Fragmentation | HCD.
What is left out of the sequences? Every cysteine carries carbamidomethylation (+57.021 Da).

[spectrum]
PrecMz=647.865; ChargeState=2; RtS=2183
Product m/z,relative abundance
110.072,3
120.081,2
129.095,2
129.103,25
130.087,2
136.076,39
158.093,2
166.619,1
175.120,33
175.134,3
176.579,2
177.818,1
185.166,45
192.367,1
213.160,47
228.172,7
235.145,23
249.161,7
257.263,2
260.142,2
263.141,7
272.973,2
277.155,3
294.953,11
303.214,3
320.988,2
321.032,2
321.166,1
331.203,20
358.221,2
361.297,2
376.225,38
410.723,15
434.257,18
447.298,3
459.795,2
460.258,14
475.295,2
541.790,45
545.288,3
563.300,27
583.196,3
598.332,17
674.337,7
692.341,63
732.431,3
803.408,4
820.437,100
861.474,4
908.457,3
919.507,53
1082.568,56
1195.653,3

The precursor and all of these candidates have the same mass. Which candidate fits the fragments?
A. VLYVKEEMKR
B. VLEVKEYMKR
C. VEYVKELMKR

Answer: A

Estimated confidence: 0.99
Peak identities: immonium Y = 136.076, y1-NH3 = 158.093, y1 = 175.120, a2 = 185.166, b2 = 213.160, internal VK = 228.172, internal YV-CO = 235.145, internal LY-CO = 249.161, internal MK = 260.142, internal YV = 263.141, internal LY = 277.155, y2 = 303.214, b3 = 376.225, y6++ = 410.723, y3 = 434.257, a4 = 447.298, y7++ = 460.258, b4 = 475.295, y8++ = 541.790, y4-H2O = 545.288, y4 = 563.300, y9++ = 598.332, y5-H2O = 674.337, y5 = 692.341, b6 = 732.431, y6-NH3 = 803.408, y6 = 820.437, b7 = 861.474, y7 = 919.507, y8 = 1082.568, y9 = 1195.653